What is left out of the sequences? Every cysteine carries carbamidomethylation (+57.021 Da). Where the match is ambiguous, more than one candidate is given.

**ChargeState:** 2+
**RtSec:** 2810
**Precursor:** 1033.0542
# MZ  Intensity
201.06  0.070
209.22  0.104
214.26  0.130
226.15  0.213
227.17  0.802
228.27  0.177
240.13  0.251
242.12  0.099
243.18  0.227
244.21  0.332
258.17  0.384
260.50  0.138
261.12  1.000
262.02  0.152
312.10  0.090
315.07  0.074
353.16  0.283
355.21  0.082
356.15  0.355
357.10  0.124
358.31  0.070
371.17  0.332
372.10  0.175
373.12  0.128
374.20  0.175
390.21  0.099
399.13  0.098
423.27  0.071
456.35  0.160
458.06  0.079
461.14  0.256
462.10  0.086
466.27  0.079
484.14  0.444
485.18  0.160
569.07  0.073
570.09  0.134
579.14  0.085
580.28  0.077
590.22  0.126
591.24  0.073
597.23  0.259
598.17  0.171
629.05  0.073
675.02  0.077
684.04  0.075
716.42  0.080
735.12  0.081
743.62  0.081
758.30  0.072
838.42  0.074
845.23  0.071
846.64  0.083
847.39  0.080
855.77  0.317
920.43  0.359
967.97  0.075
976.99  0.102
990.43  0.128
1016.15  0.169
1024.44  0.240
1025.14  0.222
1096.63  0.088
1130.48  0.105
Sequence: LIEQLYSPVRFEESINK, firm
Monoisotopic mass: 2064.0892 Da
Mass error: +2.3 ppm
Explained intensity: 47%
Backbone bonds with an ion: 8 of 16
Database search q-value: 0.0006
From protein: Malonyl CoA-acyl carrier protein transacylase (fabD, P71019)
Protein's organism: Bacillus subtilis
Identified fragments: 261.12 (y2 +NK); 374.20 (y3 +I); 461.14 (y4 +S); 590.22 (y5 +E); 735.12 (y12^2); 855.77 (y14^2 +QL); 920.43 (y15^2 +E); 227.17 (b2 +LI); 356.15 (b3 +E); 484.14 (b4 +Q); 597.23 (b5 +L); 243.18 (y2-H2O); 209.22 (b2-H2O); 466.27 (b4-H2O); 579.14 (b5-H2O); 456.35 (a4); 357.10 (b3+i); 462.10 (y4+i); 485.18 (b4+i)

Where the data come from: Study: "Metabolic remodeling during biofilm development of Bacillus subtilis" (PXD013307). This one is from Bacillus subtilis subsp. subtilis NCIB 3610 = ATCC 6051 = DSM 10. Recorded for this sample: strain: NCIB 3610; material: pellicle biofilm cells; time: 32 h. Enzyme: trypsin. Dissociation method: HCD. Expect fragment mass errors of up to 0.5 m/z.